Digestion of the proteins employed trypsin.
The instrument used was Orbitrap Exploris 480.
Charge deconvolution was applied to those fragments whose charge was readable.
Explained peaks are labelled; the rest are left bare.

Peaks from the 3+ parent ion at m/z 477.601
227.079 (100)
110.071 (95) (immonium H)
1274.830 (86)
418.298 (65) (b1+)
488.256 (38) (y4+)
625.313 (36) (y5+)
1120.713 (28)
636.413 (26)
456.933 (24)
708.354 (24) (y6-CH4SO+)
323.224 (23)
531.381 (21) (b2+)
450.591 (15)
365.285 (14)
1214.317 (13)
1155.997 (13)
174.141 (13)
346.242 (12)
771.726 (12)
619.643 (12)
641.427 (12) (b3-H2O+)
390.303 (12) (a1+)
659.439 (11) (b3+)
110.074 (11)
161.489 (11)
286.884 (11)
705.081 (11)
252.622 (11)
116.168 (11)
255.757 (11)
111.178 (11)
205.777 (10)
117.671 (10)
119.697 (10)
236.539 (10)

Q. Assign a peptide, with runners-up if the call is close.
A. [TMTpro]-ILQM[Oxidation]HANQR [99%]

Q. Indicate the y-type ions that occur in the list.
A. y4 and y5.

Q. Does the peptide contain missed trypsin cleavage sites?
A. It has none.

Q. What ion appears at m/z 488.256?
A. The identity of the m/z 488.256 peak is y4+: the last 4 residues (ANQR), charge 1+.